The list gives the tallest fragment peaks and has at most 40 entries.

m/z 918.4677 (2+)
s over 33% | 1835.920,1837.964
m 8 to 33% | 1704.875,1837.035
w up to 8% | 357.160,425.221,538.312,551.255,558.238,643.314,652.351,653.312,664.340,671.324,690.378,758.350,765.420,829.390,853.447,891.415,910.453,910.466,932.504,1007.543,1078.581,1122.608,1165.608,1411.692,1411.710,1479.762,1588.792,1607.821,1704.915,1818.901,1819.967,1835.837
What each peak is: 425.22 -> y3 +FMK; 538.31 -> y4 +L; 652.35 -> y5 +N; 765.42 -> y6 +I; 1007.54 -> y8 +NQ; 1078.58 -> y9 +A; 1165.61 -> y10 +S; 1479.76 -> y14; 1607.82 -> y15 +Q; 1704.88 -> y16 +P; 357.16 -> b3 +MPQ; 558.24 -> b6 +GGS; 671.32 -> b7 +L; 758.35 -> b8 +S; 829.39 -> b9 +A; 1411.69 -> b14; 653.31 -> b7-H2O; 1835.92 -> prec
Interpretation: MPQGGSLSANQINLFMK
Assignment confidence: high, 99%
Chemical formula: C79H130N22O24S2
Calculated mass: 1834.9070 Da
Precursor mass error: +7.6 ppm
Protein match: Cytochrome c domain-containing protein (D1632_17150, A0A3M7L613)
Protein positions: 104-120
Species: Chryseobacterium nematophagum
Order not fixed by the main ion series: G4-S6, N10-Q11, F15-K17

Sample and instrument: Material from Chryseobacterium nematophagum was analysed. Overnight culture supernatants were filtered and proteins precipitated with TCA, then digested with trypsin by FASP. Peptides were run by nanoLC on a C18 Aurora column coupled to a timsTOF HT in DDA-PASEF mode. Experimental condition: material: culture supernatant (secreted proteins); time: overnight culture; extract: TCA precipitation. The sample was digested using trypsin. Source instrument: timsTOF HT.